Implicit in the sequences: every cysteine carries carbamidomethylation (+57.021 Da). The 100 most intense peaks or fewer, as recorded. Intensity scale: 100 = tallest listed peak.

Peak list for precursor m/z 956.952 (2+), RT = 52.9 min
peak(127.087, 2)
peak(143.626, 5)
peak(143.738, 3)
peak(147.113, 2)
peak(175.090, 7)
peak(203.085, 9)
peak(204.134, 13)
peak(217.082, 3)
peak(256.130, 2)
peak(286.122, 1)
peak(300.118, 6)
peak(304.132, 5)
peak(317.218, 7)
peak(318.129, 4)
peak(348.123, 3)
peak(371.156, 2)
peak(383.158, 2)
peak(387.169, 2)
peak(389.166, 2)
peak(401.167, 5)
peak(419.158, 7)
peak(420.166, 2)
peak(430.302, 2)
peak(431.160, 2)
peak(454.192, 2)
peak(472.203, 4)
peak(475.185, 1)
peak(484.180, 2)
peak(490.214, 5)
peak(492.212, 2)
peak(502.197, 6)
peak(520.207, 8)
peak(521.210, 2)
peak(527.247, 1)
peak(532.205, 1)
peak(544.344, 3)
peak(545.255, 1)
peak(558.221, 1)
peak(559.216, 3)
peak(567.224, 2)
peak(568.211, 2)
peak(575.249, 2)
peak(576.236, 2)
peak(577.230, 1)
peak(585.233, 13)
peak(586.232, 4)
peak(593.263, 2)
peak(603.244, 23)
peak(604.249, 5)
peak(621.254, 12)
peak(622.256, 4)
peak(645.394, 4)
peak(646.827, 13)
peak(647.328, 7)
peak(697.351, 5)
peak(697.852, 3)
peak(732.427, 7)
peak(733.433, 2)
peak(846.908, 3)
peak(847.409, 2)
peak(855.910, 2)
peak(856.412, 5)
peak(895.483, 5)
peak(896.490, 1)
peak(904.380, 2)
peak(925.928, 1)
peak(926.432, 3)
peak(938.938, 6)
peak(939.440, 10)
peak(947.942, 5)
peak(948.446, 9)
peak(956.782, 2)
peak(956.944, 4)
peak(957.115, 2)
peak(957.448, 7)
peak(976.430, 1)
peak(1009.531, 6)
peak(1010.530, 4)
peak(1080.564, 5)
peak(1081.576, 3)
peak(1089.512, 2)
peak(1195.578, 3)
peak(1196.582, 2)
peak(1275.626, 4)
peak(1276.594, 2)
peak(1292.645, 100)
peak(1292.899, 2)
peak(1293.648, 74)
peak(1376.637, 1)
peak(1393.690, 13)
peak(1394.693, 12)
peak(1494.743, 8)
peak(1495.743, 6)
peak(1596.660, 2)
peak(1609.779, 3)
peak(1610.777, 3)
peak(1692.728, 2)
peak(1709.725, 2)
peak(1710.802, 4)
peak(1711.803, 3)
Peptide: AMTDTTPDANYSTNLLGK (99%)
PTMs: none
Molecular formula: C80H129N21O31S
Calculated mass: 1911.8884 Da
Bond coverage: 15 of 17
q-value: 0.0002
Protein: Pre-mRNA-splicing factor cdc5 (cdc5, P39964)
Protein positions: 339-356
Species: Schizosaccharomyces pombe
Observed mass: 1911.889 Da
Peak assignments:
m/z 147.113: y_1
m/z 204.134: y_2
m/z 317.218: y_3
m/z 430.302: y_4
m/z 544.344: y_5
m/z 645.394: y_6
m/z 732.427: y_7
m/z 895.483: y_8
m/z 1009.531: y_9
m/z 1080.564: y_10
m/z 1292.645: y_12
m/z 646.827: y_12^2+
m/z 1393.690: y_13
m/z 697.351: y_13^2+
m/z 1494.743: y_14
m/z 1609.779: y_15
m/z 1710.802: y_16
m/z 855.910: y_16^2+
m/z 203.085: b_2
m/z 304.132: b_3
m/z 419.158: b_4
m/z 520.207: b_5
m/z 621.254: b_6
m/z 904.380: b_9
m/z 1275.626: y_12-NH3
m/z 846.908: y_16-H2O^2+
m/z 286.122: b_3-H2O
m/z 502.197: b_5-H2O
m/z 603.244: b_6-H2O
m/z 1692.728: b_16-NH3
m/z 175.090: a_2
m/z 492.212: a_5
m/z 593.263: a_6
m/z 947.942: prec-H2O^2+
m/z 948.446: prec-NH3^2+
m/z 956.944: prec^2+
m/z 217.082: internal TD
m/z 300.118: internal TDT-H2O
m/z 318.129: internal TDT
m/z 348.123: internal MTD
m/z 420.166: b_4 isotope
m/z 521.210: b_5 isotope
m/z 604.249: b_6-H2O isotope
m/z 622.256: b_6 isotope
m/z 647.328: y_12^2+ isotope
m/z 697.852: y_13^2+ isotope
m/z 733.433: y_7 isotope
m/z 847.409: y_16-H2O^2+ isotope
m/z 856.412: y_16^2+ isotope
m/z 896.490: y_8 isotope
m/z 957.448: prec^2+ isotope
m/z 1010.530: y_9 isotope
m/z 1081.576: y_10 isotope
m/z 1293.648: y_12 isotope
m/z 1394.693: y_13 isotope
m/z 1495.743: y_14 isotope
m/z 1610.777: y_15 isotope
m/z 1711.803: y_16 isotope

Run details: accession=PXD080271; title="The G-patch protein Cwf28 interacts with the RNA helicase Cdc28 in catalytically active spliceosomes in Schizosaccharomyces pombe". The sample derives from Schizosaccharomyces pombe. Sample conditions: strain: h- cwf28-TAP::KanMX4; genotype: Cwf28 C-terminally TAP-tagged; material: tandem affinity purification eluate from cells; treatment: bait: Cwf28-TAP; medium: YE + 5S, 32 °C; extract: tandem affinity purification, tryptic digest. Proteins were subjected to digestion with trypsin. Spectra were recorded on LTQ Orbitrap Elite using HCD fragmentation.